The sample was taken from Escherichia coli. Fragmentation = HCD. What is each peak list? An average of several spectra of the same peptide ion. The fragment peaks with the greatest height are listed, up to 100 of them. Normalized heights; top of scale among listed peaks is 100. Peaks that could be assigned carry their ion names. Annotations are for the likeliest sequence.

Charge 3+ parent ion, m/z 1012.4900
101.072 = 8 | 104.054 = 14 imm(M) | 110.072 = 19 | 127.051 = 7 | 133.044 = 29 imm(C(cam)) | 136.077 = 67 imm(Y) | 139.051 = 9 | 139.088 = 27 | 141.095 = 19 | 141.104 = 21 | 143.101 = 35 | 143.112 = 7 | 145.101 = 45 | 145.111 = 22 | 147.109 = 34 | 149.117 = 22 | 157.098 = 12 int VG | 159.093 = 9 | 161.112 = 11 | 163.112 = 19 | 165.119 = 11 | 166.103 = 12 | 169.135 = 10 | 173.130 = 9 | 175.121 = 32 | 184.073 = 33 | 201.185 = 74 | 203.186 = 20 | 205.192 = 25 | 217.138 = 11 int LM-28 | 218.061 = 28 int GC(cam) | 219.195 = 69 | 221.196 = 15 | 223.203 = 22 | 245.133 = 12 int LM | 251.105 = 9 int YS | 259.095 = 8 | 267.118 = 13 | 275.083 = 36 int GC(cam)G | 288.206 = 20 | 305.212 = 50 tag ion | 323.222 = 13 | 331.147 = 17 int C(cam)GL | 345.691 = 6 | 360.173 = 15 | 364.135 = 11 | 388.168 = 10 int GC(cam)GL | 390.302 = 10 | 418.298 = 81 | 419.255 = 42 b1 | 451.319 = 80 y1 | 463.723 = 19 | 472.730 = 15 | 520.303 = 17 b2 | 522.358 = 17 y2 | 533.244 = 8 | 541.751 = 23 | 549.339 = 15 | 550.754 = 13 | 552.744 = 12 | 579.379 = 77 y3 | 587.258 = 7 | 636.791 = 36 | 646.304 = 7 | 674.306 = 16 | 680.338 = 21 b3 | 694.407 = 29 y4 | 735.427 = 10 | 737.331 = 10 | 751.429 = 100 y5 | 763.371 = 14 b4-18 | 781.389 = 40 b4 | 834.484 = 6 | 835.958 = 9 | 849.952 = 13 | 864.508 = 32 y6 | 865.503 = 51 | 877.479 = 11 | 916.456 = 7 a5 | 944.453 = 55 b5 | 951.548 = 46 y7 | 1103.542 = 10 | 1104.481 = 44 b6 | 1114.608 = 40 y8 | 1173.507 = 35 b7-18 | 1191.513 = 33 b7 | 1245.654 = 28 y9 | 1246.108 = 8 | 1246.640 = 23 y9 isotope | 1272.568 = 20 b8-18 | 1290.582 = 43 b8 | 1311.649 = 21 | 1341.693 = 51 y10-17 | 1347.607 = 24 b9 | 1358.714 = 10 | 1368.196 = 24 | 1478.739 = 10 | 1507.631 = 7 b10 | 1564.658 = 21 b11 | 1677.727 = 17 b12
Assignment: (itraq8)-NTC(cam)TYC(cam)SVGC(cam)GLLMYSLGDGAK(itraq8) (prob. 0.99)
Mods: an iTRAQ 8-plex tag on the N-terminus, carbamidomethylation on C3, carbamidomethylation on C6, carbamidomethylation on C10 and an iTRAQ 8-plex tag on K22
Molecular formula: C114[13C]14H207N33[15N]2O41S4
Theoretical neutral mass: 3034.4482 Da
Cleavages seen: 21 of 21
Order not shown by the fragments: none